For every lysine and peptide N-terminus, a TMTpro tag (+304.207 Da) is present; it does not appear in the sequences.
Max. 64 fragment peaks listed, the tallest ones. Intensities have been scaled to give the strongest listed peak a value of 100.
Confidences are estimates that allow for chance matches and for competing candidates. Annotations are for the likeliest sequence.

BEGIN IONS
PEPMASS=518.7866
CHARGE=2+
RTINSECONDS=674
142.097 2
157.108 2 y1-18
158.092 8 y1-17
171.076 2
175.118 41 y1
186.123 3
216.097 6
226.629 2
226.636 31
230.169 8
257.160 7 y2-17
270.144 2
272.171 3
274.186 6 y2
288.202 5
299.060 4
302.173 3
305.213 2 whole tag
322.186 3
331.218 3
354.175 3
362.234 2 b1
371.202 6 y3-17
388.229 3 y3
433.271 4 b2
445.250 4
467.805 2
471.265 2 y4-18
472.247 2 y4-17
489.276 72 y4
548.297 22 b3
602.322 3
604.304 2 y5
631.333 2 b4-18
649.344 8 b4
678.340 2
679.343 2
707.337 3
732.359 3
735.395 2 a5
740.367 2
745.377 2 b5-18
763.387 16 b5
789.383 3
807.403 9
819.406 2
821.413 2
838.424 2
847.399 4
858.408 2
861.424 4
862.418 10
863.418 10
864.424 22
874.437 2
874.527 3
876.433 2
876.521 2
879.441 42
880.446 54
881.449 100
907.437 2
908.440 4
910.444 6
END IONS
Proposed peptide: GADTNVR [very strong, 99%]
PTMs: only the fixed ones
Precursor mass error: -4.5 ppm
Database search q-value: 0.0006
Taxon: Mus musculus
Observed mass: 1035.559 Da
Residues whose order the peaks leave open: none

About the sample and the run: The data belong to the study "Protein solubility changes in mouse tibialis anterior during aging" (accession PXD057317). This sample is of Mus musculus origin. The study examines age-related changes in protein solubility (the insoluble proteome) in mouse tibialis anterior muscle. Soluble and insoluble tissue fractions from mice of different ages were labelled with 18-plex TMT, pooled, and fractionated before LC-MS/MS. Sample conditions: material: tibialis anterior muscle; fraction: 30. Cleavage enzyme: trypsin. Data were collected with HCD fragmentation on Orbitrap Exploris 480.